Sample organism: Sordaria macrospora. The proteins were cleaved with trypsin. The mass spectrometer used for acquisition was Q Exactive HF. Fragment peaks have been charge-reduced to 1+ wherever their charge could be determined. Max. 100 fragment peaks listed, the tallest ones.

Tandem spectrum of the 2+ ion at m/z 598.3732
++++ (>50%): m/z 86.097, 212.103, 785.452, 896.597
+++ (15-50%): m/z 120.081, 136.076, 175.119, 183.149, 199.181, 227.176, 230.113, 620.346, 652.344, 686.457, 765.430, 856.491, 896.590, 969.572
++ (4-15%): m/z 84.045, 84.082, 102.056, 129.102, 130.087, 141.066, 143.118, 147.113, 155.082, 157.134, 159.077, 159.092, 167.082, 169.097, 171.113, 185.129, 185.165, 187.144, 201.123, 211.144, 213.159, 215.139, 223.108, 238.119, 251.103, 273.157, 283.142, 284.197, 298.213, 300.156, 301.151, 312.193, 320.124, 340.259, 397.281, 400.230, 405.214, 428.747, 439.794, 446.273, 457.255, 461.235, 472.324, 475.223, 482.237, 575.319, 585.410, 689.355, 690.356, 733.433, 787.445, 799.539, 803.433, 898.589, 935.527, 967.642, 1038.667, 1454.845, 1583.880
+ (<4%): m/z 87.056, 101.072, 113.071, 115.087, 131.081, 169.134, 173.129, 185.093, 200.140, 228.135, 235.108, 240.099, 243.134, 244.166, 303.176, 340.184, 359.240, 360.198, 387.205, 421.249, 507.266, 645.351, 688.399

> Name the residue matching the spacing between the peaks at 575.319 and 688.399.
They sit 113.080 apart, and that matches leucine or isoleucine (L/I) (residue mass 113.084).

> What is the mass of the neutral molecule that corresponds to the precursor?
It is 1194.732 Da, since (m/z − 1.00728) × 2 gives that value.

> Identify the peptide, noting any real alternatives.
  IIIAPIESALR: very high

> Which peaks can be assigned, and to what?
m/z 84.045: imm(E-18)
m/z 86.097: imm(L/I)
m/z 102.056: imm(E)
m/z 175.119: y1
m/z 199.181: a2
m/z 227.176: b2
m/z 298.213: int. IIA
m/z 340.184: int. PIE
m/z 340.259: b3
m/z 359.240: y3
m/z 428.747: y8^2+
m/z 446.273: y4
m/z 575.319: y5
m/z 688.399: y6
m/z 785.452: y7
m/z 856.491: y8
m/z 969.572: y9

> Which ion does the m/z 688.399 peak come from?
The annotation at m/z 688.399 is y6, which stands for the last 6 residues (IESALR), charge 1+.

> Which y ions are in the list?
y1, y3, y4, y5, y6, y7, y8 and y9.

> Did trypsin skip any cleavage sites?
It has none.